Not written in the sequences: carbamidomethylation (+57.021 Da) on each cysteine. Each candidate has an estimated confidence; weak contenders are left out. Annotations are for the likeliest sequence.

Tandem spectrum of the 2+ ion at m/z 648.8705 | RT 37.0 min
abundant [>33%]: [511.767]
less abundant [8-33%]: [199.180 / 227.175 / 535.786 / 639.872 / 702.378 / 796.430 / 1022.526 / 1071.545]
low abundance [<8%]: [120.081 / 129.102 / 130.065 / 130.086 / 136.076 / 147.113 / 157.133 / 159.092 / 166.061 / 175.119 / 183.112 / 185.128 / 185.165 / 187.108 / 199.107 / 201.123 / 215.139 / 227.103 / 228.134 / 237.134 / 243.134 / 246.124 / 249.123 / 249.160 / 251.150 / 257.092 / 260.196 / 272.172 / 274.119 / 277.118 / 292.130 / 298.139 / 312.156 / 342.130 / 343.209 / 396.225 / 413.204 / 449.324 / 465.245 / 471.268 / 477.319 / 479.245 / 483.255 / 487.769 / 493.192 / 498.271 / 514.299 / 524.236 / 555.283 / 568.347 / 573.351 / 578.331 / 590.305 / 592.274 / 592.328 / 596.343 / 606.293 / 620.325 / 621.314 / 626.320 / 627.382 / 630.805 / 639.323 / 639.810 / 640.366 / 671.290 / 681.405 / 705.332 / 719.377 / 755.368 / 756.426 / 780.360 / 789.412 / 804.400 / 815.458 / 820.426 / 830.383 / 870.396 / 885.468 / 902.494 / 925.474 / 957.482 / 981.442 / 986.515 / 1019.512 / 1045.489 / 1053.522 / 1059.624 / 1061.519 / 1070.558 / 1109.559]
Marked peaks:
* 199.180 = a(2)
* 227.175 = b(2)
* 639.872 = precursor-H2O²⁺
* 535.786 = y(9)²⁺
* 479.245 = y(8)²⁺
* 129.102 = y(1)-H2O
* 147.113 = y(1)
* 957.482 = y(8)
* 820.426 = y(7)
* 719.377 = y(6)
* 1070.558 = y(9)
* 592.328 = y(10)²⁺
* 130.086 = y(1)-NH3
* 477.319 = b(4)
* 606.293 = y(5)
* 449.324 = a(4)
ID: LLLHTICLGEK 99%
Formula: C58H101N15O16S; Calculated monoisotopic mass: 1295.7271 Da; Matched intensity: 17%; Backbone bonds with an ion: 7 of 10; Measured neutral mass: 1295.726 Da; Order not fixed by the main ion series: C7-E10

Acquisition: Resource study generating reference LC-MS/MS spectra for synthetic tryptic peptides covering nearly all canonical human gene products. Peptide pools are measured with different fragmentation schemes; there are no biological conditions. The sample: run type: standard. Fragmentation by HCD. The peptides are synthetic standards.